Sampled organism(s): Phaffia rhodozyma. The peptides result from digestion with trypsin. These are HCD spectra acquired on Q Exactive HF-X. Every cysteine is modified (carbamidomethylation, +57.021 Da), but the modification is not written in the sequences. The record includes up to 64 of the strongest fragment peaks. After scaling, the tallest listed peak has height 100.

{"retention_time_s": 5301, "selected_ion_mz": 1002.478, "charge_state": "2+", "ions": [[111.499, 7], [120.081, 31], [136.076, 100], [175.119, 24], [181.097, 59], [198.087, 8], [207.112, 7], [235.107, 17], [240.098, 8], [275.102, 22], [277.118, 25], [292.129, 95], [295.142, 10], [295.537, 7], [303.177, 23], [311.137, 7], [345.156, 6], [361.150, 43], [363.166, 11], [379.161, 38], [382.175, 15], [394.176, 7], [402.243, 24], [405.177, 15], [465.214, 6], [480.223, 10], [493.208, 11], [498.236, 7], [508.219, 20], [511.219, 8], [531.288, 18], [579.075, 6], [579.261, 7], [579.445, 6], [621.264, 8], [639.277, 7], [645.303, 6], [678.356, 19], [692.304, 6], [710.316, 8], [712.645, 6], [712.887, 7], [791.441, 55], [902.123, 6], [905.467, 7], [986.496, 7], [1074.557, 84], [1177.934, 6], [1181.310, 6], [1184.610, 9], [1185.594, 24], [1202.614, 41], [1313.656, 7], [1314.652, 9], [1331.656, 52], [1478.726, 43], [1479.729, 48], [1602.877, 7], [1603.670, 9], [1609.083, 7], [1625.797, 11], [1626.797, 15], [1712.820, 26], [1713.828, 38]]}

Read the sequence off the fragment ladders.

Charge 2+ and m/z 1002.478 put the neutral mass of the precursor at 2002.941 Da.

Take water plus a proton (19.018) as the start and read the y series from the C-terminus:
y1 175.119: +156.101 = R
y2 303.177: +128.058 = Q
y3 402.243: +99.066 = V
y4 531.288: +129.045 = E
y5 678.356: +147.068 = F
y6 791.441: +113.085 = L/I
y 1074.557: +283.116 = a gap that fits P + W (order open)
y 1202.614: +128.057 = Q
y 1331.656: +129.042 = E
y 1478.726: +147.070 = F
y 1625.797: +147.071 = F
y 1712.820: +87.023 = S
Interval from the last y ion to the full peptide (MH+): 291.13 = a gap that fits Q + Y (order open)

Reading the b ions from the N-terminus, with a proton (1.007) as the start:
b2 292.129: +291.122 = a gap that fits Q + Y (order open)
b3 379.161: +87.032 = S

What the steps support is <291.122>SFFEQ<283.116>LFEVQR; they leave the rest open. Any L could be I.

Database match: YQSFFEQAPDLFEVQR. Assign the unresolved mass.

291.122 Da is YQ, whose residues add up to 291.122.
283.116 Da is APD, whose residues add up to 283.117.
The whole peptide comes to 2002.942 Da, against 2002.941 measured.

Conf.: 99%
Peak assignments:
120.081  immonium F
136.076  immonium Y
175.119  y1
207.112  int SF-CO
235.107  int SF
275.102  b2-NH3
277.118  int FE
292.129  b2
295.142  int FF
303.177  y2
345.156  int QSF-H2O
361.150  b3-H2O
363.166  int QSF
379.161  b3
382.175  int SFF
402.243  y3
405.177  int FEQ
508.219  b4-H2O
511.219  int SFFE
531.288  y4
678.356  y5
791.441  y6
986.496  y8-NH3
1074.557  y9
1184.610  y10-H2O
1185.594  y10-NH3
1202.614  y10
1313.656  y11-H2O
1314.652  y11-H2O+i
1331.656  y11
1478.726  y12
1479.729  y12+i
1625.797  y13
1626.797  y13+i
1712.820  y14
1713.828  y14+i